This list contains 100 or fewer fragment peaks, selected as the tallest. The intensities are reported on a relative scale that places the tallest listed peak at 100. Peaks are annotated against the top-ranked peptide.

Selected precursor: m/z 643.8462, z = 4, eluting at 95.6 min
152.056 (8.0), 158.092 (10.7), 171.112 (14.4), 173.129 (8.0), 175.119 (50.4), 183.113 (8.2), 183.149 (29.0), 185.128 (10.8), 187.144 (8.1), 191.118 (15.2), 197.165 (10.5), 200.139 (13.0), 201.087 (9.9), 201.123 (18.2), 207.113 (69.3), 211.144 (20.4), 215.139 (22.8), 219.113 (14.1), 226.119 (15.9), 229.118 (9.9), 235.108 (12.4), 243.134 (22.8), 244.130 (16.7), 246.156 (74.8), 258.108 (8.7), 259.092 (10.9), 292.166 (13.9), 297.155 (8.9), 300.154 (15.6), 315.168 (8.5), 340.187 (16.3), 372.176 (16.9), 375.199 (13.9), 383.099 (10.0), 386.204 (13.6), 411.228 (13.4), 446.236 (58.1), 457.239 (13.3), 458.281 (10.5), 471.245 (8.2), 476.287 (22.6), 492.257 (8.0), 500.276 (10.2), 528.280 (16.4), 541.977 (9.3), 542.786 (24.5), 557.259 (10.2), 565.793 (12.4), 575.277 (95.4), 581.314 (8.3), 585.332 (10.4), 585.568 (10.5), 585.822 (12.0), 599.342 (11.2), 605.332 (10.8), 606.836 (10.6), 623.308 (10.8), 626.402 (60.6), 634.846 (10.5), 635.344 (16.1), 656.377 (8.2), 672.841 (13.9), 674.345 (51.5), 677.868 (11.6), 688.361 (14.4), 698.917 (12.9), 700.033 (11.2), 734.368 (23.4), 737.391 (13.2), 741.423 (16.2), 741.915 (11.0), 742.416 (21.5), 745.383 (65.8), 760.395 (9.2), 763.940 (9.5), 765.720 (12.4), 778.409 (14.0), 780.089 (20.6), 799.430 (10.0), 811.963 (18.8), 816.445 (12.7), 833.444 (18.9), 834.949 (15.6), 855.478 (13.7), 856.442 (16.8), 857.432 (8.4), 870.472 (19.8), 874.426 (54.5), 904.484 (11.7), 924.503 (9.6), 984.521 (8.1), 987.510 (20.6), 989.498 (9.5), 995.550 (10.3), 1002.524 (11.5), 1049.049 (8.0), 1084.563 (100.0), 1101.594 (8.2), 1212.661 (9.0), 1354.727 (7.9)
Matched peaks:
mz,ion
175.119,y1
246.156,y2
375.199,y3
446.236,y4
575.277,y5
674.345,y6
745.383,y7
874.426,y8
987.510,y9
1084.563,y10
542.786,y10(2+)
1212.661,y11
606.836,y11(2+)
1354.727,y13
677.868,y13(2+)
741.915,y14(2+)
799.430,y15(2+)
834.949,y16(2+)
870.472,y17(2+)
984.521,y19(2+)
1049.049,y20(2+)
737.391,y21(3+)
780.089,y22(3+)
235.108,b2
476.287,b4
605.332,b5
734.368,b6
833.444,b7
904.484,b8
158.092,y1-17
557.259,y5-18
458.281,b4-18
207.113,a2
171.112,internal VA
183.149,internal PL-28
200.139,internal KA
201.087,internal EA
201.123,internal EV-28
211.144,internal PL
215.139,internal LE-28
229.118,internal EV
243.134,internal LE
244.130,internal DK
258.108,internal AAD
259.092,internal EE
292.166,internal YK
300.154,internal EVA
315.168,internal ADK
340.187,internal PLE
372.176,internal LEE
386.204,internal AADK
471.245,internal LEEV
Top hit: AYKLEEVAADKAAKPLEAVEAEAR
Chance of being right: 99%
Modified residues: none | Formula: C113H186N30O38 | Precursor error: +0.5 ppm | Share of listed intensity explained: 67% | Source protein: Indole-3-glycerol phosphate synthase (trpC, Q5LRH7) | Position in protein: 11-34

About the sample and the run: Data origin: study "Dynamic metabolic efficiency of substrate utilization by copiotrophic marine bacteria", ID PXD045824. Species in the dataset: Alteromonas macleodii and Ruegeria pomeroyi DSS-3. The digesting enzyme was trypsin. Data acquired on Orbitrap Fusion.